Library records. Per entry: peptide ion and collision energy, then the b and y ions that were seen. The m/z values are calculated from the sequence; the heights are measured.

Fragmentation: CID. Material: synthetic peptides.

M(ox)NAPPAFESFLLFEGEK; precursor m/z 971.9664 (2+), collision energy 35
333.123(29%) <b3>
430.175(2%) <b4>
462.219(10%) <y4>
527.228(2%) <b5>
598.265(12%) <b6>
609.288(15%) <y5>
673.337(8%) <y11++>
708.856(12%) <y12++>
722.372(13%) <y6>
745.334(15%) <b7>
757.382(38%) <y13++>
835.456(12%) <y7>
841.427(50%) <y15++>
874.376(15%) <b8>
898.449(19%) <y16++>
961.408(12%) <b9>
982.524(10%) <y8>
1069.556(25%) <y9>
1108.477(12%) <b10>
1198.599(21%) <y10>
1221.561(8%) <b11>
1334.645(13%) <b12>
1345.667(19%) <y11>
1416.705(8%) <y12>
1481.713(12%) <b13>
1513.757(13%) <y13>
1610.756(100%) <b14>
1681.847(6%) <y15>
1796.820(2%) <b16>

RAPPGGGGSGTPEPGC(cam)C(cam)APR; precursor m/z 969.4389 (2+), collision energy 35
343.209(1%) <y3>
503.239(2%) <y4>
536.294(2%) <b6>
593.315(1%) <b7>
650.337(2%) <b8>
663.270(2%) <y5>
718.323(1%) <b16++>
737.369(2%) <b9>
794.390(2%) <b10>
807.343(3%) <y17++>
817.344(100%) <y7>
855.870(22%) <y18++>
891.388(2%) <y19++>
895.438(9%) <b11>
946.387(3%) <y8>
1043.440(16%) <y9>
1121.533(76%) <b13>
1144.487(2%) <y10>
1201.509(3%) <y11>
1275.608(2%) <b15>
1288.541(2%) <y12>
1345.562(4%) <y13>
1435.638(3%) <b16>
1459.605(1%) <y15>
1516.627(3%) <y16>
1595.669(3%) <b17>
1613.679(4%) <y17>
1666.706(5%) <b18>
1710.732(17%) <y18>
1763.759(1%) <b19>
1781.769(8%) <y19>

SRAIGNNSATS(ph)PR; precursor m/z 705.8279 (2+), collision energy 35
244.140(2%) <b2>
272.172(100%) <y2>
315.178(3%) <b3>
400.704(3%) <b8++>
406.669(2%) <y7++>
428.262(3%) <b4>
439.170(3%) <y3>
463.690(3%) <y8++>
485.283(4%) <b5>
486.746(2%) <b10++>
492.201(2%) <y9++>
540.218(7%) <y4>
548.743(2%) <y10++>
570.246(4%) <b11++>
584.261(3%) <y11++>
599.326(8%) <b6>
611.255(7%) <y5>
618.772(2%) <b12++>
662.312(9%) <y12++>
698.287(10%) <y6>
713.369(5%) <b7>
800.401(3%) <b8>
812.330(3%) <y7>
871.438(9%) <b9>
926.373(2%) <y8>
972.486(10%) <b10>
983.394(7%) <y9>
1096.478(2%) <y10>
1139.484(15%) <b11>
1167.515(5%) <y11>
1236.537(6%) <b12>

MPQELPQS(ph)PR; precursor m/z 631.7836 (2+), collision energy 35
229.101(4%) <b2>
272.172(38%) <y2>
332.644(12%) <y5++>
357.159(10%) <b3>
389.186(2%) <y6++>
439.170(9%) <y3>
486.202(23%) <b4>
517.737(35%) <y8++>
566.263(87%) <y9++>
567.229(12%) <y4>
599.286(73%) <b5>
664.281(100%) <y5>
777.365(22%) <y6>
824.397(3%) <b7>
906.408(2%) <y7>
1034.467(2%) <y8>
1088.448(1%) <b9>
1131.519(2%) <y9>

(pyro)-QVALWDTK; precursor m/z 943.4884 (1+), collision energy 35
282.145(3%) <b3>
363.187(28%) <y3>
395.229(39%) <b4>
549.267(53%) <y4>
581.308(100%) <b5>
662.351(29%) <y5>
696.335(11%) <b6>
733.388(27%) <y6>
797.383(31%) <b7>

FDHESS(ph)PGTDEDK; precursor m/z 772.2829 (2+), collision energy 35
262.140(9%) <y2>
391.182(11%) <y3>
392.121(2%) <b6++>
400.162(15%) <b3>
506.209(14%) <y4>
529.204(39%) <b4>
577.195(2%) <b10++>
607.257(6%) <y5>
616.236(15%) <b5>
641.717(100%) <b11++>
664.278(7%) <y6>
699.230(7%) <b12++>
761.331(73%) <y7>
783.234(4%) <b6>
928.330(9%) <y8>
937.309(3%) <b8>
1015.362(21%) <y9>
1038.356(6%) <b9>
1144.404(3%) <y10>
1153.383(13%) <b10>
1281.463(3%) <y11>
1282.426(8%) <b11>
1397.453(10%) <b12>

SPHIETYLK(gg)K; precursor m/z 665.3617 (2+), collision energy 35
322.151(1%) <b3>
389.251(2%) <y2>
502.335(3%) <y3>
564.278(5%) <b5>
573.319(100%) <y8++>
592.309(3%) <b9++>
621.846(2%) <y9++>
766.446(2%) <y5>
895.488(8%) <y6>
941.473(2%) <b8>
1008.572(3%) <y7>
1183.611(1%) <b9>